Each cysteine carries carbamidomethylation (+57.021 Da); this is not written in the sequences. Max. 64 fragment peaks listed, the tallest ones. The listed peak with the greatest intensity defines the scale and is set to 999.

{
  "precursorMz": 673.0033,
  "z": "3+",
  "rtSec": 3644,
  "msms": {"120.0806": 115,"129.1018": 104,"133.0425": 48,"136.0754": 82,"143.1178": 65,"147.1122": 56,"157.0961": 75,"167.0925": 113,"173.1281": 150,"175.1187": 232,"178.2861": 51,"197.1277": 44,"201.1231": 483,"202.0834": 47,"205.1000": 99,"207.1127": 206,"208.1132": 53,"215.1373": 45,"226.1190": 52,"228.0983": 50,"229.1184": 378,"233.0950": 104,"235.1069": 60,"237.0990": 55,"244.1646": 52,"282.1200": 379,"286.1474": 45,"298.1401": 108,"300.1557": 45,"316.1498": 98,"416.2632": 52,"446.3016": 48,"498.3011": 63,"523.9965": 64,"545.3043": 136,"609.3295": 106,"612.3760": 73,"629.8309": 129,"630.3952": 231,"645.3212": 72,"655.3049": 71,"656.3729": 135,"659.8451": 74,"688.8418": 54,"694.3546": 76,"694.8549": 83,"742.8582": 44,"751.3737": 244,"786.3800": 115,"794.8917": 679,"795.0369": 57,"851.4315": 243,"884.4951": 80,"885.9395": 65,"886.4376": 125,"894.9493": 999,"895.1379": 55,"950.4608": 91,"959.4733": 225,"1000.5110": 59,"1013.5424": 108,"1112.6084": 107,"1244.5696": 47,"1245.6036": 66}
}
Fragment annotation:
- 175.1187: y1 +R
- 416.2632: y3 +LQ
- 545.3043: y4 +E
- 629.8309: y10^2
- 694.3546: y11^2 +E
- 751.3737: y12^2 +N
- 794.8917: y13^2 +S
- 851.4315: y14^2 +L
- 894.9493: y15^2 +S
- 959.4733: y16^2 +E
- 229.1184: b2 +VE
- 316.1498: b3 +S
- 286.1474: y2-NH3
- 742.8582: y12-NH3^2
- 786.3800: y13-NH3^2
- 885.9395: y15-H2O^2
- 886.4376: y15-NH3^2
- 950.4608: y16-H2O^2
- 298.1401: b3-H2O
- 201.1231: a2
- 202.0834: int SN
- 694.8549: y11^2+i
Match: VESLSNENQSLRDELQR
Certainty: 99%
Also possible: none
Elemental formula: C81H137N27O33
Precursor error: +0.4 ppm
Explained intensity: 56%
Backbone bonds with an ion: 10 of 16

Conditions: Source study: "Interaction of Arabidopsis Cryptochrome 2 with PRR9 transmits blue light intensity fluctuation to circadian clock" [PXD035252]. Material from Arabidopsis thaliana was analysed. Sample conditions: genotype: PRR9:PRR9-GFP transgenic; material: seedlings; treatment: blue light 40 µmol m-2 s-1; time: 5 h blue light from ZT0 (ZT5); medium: MS medium with 3% sucrose; extract: GFP-Trap immunoprecipitation of PRR9-GFP, on-bead trypsin digest. Protein cleavage by trypsin. These are HCD spectra acquired on Orbitrap Fusion Lumos.